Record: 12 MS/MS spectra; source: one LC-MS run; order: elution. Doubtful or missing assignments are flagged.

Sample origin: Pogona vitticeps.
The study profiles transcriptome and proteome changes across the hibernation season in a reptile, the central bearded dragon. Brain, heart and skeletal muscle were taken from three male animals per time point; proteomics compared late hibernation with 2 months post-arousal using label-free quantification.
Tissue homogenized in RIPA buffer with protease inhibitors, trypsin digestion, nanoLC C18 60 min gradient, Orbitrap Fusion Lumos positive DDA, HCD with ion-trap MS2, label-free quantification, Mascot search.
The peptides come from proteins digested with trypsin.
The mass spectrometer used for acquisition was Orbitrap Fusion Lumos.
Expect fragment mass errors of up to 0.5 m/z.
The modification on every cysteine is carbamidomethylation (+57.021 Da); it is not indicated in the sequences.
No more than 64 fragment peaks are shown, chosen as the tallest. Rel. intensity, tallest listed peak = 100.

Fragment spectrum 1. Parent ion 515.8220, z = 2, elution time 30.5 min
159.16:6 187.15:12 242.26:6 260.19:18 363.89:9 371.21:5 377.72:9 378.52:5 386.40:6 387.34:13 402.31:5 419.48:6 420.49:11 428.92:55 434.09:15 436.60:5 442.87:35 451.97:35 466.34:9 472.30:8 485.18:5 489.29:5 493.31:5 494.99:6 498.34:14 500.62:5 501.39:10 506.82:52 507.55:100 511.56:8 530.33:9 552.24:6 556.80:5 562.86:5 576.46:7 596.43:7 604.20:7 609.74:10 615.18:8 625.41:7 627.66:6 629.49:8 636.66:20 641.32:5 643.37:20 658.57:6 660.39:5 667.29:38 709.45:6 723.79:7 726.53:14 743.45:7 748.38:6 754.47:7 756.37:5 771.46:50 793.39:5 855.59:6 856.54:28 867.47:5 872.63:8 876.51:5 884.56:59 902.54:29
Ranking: {"GTTLKNKLR": "very likely"}
Calculated monoisotopic mass: 1029.6295 Da
Matched intensity: 31%
Measured neutral mass: 1029.629 Da
Peaks accounted for: 159.16 (b2) | 260.19 (b3) | 386.40 (y6^2) | 428.92 (b8^2) | 501.39 (b5) | 506.82 (parent-18^2) | 530.33 (y4) | 658.57 (y5) | 726.53 (b7-17) | 743.45 (b7) | 754.47 (y6-17) | 771.46 (y6) | 855.59 (y7-17) | 856.54 (b8) | 872.63 (y7)

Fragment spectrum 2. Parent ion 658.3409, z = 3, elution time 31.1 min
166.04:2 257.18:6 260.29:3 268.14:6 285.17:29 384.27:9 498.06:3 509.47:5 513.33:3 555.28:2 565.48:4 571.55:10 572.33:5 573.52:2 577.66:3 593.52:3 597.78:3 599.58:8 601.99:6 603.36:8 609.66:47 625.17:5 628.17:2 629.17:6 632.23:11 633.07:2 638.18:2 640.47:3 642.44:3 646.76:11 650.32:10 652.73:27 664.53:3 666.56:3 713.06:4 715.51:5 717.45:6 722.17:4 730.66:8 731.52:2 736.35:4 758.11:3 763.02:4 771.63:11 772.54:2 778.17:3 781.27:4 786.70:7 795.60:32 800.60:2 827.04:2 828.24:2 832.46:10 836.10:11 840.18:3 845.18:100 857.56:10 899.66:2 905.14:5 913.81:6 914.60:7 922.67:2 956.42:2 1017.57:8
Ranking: not identified
Measured neutral mass: 1972.001 Da

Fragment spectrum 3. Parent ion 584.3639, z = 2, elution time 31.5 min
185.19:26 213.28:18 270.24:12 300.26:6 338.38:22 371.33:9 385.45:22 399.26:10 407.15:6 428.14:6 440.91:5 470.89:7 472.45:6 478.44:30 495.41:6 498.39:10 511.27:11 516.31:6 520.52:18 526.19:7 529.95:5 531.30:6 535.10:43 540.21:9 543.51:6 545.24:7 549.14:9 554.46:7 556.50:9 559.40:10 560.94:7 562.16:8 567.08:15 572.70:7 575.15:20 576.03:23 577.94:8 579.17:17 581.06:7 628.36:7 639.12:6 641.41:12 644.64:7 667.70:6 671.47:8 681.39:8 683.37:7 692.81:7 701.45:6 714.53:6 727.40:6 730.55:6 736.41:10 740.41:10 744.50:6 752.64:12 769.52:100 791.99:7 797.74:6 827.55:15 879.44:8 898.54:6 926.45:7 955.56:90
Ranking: {"VLGEPIQKRK": "very likely"}
Calculated monoisotopic mass: 1166.7135 Da
Matched intensity: 45%
Measured neutral mass: 1166.713 Da
Peaks accounted for: 185.19 (a2) | 213.28 (b2) | 270.24 (b3) | 371.33 (a4) | 385.45 (y6^2) | 399.26 (b4) | 478.44 (y8^2) | 535.10 (y9^2) | 559.40 (y4) | 769.52 (y6) | 898.54 (y7) | 955.56 (y8)

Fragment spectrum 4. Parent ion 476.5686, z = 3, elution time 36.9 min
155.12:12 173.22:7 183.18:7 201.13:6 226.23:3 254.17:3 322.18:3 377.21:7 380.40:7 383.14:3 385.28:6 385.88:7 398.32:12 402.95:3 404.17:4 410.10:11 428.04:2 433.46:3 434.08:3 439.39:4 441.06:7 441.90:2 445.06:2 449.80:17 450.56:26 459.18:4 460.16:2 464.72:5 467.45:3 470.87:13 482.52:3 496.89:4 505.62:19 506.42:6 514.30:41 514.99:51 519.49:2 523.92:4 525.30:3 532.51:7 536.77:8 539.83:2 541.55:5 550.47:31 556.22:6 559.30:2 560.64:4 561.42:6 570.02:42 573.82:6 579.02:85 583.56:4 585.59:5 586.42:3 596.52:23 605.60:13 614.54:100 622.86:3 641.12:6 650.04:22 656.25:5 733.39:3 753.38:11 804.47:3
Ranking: {"EAAEEERYFRK": "near certain"}
Calculated monoisotopic mass: 1426.6841 Da
Matched intensity: 55%
Measured neutral mass: 1426.684 Da
Peaks accounted for: 201.13 (b2) | 385.28 (y5^2) | 410.10 (y9^3) | 449.80 (y6^2) | 450.56 (y3) | 470.87 (parent-18^3) | 505.62 (y7-18^2 or y7-17^2) | 514.30 (y7^2) | 570.02 (y8-18^2) | 579.02 (y8^2) | 605.60 (y9-18^2) | 614.54 (y9^2) | 650.04 (y10^2)

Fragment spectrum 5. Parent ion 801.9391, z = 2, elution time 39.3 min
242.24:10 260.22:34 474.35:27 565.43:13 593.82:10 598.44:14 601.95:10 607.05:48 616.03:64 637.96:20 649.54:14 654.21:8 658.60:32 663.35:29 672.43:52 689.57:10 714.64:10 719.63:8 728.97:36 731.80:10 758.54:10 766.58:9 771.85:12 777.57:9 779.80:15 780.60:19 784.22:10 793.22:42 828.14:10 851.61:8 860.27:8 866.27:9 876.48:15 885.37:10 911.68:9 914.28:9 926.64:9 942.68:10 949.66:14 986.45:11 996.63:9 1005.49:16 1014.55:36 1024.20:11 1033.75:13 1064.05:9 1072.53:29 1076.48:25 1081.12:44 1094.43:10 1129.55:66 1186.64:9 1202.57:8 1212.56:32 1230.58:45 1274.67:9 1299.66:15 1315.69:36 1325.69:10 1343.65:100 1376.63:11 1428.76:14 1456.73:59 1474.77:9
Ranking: no confident match
Measured neutral mass: 1601.864 Da

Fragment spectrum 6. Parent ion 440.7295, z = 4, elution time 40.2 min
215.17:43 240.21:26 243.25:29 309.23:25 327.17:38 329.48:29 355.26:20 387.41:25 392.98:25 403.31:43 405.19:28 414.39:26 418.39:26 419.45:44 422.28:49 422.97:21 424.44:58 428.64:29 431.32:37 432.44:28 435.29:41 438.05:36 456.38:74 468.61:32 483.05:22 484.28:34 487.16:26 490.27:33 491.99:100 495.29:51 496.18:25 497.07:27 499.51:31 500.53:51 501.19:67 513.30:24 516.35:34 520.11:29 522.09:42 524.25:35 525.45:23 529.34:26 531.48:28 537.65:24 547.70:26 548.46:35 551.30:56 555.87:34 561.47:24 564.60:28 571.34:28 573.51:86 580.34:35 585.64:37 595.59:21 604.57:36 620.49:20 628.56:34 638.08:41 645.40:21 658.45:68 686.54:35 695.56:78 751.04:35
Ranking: no confident match
Measured neutral mass: 1758.889 Da

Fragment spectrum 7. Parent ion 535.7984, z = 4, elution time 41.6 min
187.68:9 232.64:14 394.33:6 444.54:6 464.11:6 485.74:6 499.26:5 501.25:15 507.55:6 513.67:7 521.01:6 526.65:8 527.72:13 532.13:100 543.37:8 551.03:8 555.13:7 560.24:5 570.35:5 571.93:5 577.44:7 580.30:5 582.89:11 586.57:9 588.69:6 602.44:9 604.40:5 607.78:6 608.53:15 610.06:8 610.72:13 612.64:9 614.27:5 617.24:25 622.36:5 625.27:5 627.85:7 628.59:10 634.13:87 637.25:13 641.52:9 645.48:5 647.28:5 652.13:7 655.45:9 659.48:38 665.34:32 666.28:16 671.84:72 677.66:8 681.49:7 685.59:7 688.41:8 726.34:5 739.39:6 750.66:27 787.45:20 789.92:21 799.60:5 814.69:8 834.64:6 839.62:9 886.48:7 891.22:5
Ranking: {"DSKIPGTVVRSSTIPEQLGR": "toss-up"}
Measured neutral mass: 2139.164 Da
Peaks accounted for: 527.72 (b10^2) | 580.30 (b6-18) | 602.44 (y5) | 622.36 (y11^2) | 637.25 (b18^3) | 665.34 (b13^2) | 671.84 (y12^2) | 834.64 (b16^2)

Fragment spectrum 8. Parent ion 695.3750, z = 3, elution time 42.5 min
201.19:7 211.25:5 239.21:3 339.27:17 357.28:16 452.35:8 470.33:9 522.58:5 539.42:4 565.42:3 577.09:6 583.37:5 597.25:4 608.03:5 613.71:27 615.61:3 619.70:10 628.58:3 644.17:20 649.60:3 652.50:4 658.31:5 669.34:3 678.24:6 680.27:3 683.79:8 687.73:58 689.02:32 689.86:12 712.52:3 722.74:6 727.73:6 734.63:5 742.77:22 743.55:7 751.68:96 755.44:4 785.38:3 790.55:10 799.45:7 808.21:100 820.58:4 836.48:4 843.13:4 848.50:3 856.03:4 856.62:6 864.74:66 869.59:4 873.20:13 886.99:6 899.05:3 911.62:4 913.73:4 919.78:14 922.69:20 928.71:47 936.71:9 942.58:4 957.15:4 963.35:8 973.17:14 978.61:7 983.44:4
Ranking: no reliable match
Measured neutral mass: 2083.103 Da

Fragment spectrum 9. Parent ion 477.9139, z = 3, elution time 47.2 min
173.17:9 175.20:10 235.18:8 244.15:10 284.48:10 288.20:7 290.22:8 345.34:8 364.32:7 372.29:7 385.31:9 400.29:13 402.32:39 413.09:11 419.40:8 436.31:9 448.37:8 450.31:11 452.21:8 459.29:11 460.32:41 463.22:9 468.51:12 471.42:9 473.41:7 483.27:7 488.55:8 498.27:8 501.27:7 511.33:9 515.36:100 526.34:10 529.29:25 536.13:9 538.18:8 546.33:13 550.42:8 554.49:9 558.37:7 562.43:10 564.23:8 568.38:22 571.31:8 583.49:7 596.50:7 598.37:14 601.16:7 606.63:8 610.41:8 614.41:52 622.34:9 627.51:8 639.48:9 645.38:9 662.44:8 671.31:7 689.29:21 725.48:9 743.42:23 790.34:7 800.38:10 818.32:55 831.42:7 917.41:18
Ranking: no reliable match
Measured neutral mass: 1430.720 Da

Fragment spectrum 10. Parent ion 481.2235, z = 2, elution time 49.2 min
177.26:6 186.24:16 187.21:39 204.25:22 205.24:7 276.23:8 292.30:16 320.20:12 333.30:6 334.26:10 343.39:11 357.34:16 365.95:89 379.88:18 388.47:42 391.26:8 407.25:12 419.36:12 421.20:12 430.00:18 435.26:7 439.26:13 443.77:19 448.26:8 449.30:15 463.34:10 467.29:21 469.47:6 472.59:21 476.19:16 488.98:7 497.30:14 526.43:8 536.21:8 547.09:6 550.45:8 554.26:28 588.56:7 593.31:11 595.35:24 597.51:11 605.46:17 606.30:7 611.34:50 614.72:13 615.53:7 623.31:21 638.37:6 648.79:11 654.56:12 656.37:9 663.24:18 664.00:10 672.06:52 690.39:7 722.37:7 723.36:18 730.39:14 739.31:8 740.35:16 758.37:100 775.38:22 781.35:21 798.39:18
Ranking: {"YKDFGFQG": "very likely"}
Calculated monoisotopic mass: 960.4341 Da
Matched intensity: 28%
Measured neutral mass: 960.432 Da
Peaks accounted for: 204.25 (y2) | 292.30 (b2) | 333.30 (y3-18) | 407.25 (b3) | 536.21 (b4-18) | 554.26 (b4) | 593.31 (b5-18) | 611.34 (b5) | 740.35 (b6-18) | 758.37 (b6) | 781.35 (y7-17) | 798.39 (y7)

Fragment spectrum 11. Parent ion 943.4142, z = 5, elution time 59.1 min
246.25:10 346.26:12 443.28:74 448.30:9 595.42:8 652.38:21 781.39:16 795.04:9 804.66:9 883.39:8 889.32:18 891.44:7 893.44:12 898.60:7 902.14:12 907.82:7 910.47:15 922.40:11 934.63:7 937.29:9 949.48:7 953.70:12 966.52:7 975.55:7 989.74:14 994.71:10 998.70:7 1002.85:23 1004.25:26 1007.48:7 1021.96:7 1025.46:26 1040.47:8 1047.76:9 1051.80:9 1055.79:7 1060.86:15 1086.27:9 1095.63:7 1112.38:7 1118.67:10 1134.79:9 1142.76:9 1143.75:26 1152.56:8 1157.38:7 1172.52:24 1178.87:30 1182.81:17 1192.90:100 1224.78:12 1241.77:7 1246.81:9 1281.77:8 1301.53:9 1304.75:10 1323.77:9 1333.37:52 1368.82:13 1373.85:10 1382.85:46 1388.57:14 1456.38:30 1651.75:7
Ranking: not identified
Measured neutral mass: 4712.035 Da

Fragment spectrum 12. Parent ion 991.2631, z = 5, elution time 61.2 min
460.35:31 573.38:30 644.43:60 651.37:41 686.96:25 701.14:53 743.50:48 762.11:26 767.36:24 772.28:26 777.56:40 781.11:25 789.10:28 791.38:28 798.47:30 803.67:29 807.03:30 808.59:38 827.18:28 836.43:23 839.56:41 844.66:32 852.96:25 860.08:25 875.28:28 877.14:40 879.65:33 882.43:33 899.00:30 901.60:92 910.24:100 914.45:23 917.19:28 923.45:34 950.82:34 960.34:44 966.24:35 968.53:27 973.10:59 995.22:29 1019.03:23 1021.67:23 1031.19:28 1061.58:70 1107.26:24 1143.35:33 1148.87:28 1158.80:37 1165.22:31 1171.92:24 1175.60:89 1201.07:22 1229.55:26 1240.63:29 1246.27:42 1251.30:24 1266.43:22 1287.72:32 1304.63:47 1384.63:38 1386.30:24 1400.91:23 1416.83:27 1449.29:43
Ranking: no reliable match
Measured neutral mass: 4951.279 Da